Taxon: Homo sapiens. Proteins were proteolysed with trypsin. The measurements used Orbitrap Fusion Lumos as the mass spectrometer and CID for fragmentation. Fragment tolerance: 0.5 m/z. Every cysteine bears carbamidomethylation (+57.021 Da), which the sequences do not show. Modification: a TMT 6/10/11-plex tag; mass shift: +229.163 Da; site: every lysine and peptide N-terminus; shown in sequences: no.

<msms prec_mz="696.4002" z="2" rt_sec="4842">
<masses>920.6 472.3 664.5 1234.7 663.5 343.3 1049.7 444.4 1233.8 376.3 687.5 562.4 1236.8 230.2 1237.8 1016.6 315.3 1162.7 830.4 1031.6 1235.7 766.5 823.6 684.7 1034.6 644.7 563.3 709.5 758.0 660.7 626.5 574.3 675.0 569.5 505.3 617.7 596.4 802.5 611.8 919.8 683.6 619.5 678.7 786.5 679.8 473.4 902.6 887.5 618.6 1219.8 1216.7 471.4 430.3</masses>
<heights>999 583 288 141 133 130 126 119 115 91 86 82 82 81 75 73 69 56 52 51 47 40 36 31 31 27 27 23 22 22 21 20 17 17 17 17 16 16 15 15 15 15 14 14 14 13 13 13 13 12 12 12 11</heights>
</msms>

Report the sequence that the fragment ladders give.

Given a precursor m/z of 696.4002 and a charge of 2+, the neutral mass equals 1390.786 Da.

The y ions, taken from the C-terminus, build up from water plus a proton (19.018):
y1 376.3: +357.3 = K(+229.16)
y? 562.4: +186.1 = a gap (could be W, or A + D, or E + G, or S + V, in either order)
y? 709.5: +147.1 = F
y? 766.5: +57.0 = G
y? 823.6: +57.1 = G
y? 920.6: +97.0 = P
y? 1049.7: +129.1 = E
MH+ - last y ion: 342.1 = L/I with the terminal +229.16

Beginning at a proton (1.007), read the b ions from the N-terminus:
b1 343.3: +342.3 = L/I with the terminal +229.16
b2 472.3: +129.0 = E
b3 569.5: +97.2 = P
b4 626.5: +57.0 = G
b6 830.4: +203.9 = a gap (could be F + G, or G + M(+15.99), in either order)
b7 887.5: +57.1 = G
b8 1016.6: +129.1 = E
The whole peptide (MH+ - H2O) lies 357.2 above the last b ion, matching K(+229.16)

The peptide in the match is LEPGGFGEK, at 1390.786 Da by calculation. The steps do not tell L from I, so the letters chosen there are not shown by the ladders.

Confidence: 99%
Fragment ions: a1 315.3, b1 343.3, y1 376.3, a2 444.4, b2 472.3, b2 13C 473.4, y3 562.4, y3 13C 563.3, b3 569.5, b4 626.5, precursor-H2O 2+ 687.5, y4 709.5, y5 766.5, y6 823.6, b6 830.4, b7 887.5, y7 920.6, b8 1016.6, y8-H2O 1031.6, y8 1049.7